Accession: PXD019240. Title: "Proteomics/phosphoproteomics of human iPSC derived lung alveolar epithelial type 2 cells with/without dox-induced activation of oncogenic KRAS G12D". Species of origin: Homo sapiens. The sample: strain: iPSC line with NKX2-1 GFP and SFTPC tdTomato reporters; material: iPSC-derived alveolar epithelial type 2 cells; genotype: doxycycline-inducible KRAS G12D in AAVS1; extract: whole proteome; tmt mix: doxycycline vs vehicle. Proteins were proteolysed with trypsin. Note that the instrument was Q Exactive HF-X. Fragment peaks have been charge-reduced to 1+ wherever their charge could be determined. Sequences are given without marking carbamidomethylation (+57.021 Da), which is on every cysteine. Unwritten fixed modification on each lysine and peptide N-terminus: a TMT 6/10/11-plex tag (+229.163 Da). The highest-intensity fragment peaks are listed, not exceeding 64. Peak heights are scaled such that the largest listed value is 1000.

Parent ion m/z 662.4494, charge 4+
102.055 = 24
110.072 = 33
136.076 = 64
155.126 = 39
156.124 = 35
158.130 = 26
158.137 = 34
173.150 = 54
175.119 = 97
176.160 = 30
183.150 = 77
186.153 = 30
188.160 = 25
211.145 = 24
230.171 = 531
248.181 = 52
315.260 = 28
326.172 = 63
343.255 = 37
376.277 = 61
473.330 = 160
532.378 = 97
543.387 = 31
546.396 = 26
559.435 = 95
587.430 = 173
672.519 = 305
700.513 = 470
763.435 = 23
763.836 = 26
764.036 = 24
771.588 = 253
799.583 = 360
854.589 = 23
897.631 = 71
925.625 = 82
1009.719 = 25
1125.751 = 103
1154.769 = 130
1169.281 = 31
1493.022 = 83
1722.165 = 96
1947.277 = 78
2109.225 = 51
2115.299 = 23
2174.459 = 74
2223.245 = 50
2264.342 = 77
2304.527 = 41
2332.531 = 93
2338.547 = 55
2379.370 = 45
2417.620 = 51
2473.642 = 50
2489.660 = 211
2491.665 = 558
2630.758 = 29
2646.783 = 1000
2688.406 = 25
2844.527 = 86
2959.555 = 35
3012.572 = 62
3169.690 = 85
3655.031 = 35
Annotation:
- 230.17: tag ion
- 315.26: a1
- 343.26: b1
- 376.28: y1
- 473.33: y2
- 672.52: a2
- 700.51: b2
- 854.59: b4
- 897.63: a5
- 925.63: b5
- 1154.77: y6
- 1493.02: b8
- 1722.17: y9
- 1947.28: y12
- 2174.46: b12
- 2304.53: y13
- 2646.78: parent
Interpretation: LKPGAPLKPKLNPK, 99%
PTMs: only the fixed ones; Theoretical neutral mass: 2645.7698 Da; Error: -0.5 ppm; Intensity explained: 48%; Cleavages seen: 7 of 13; Source protein: Filamin-B (FLNB, O75369); Position in protein: 242-255; Species: Homo sapiens; Neutral mass: 2645.768 Da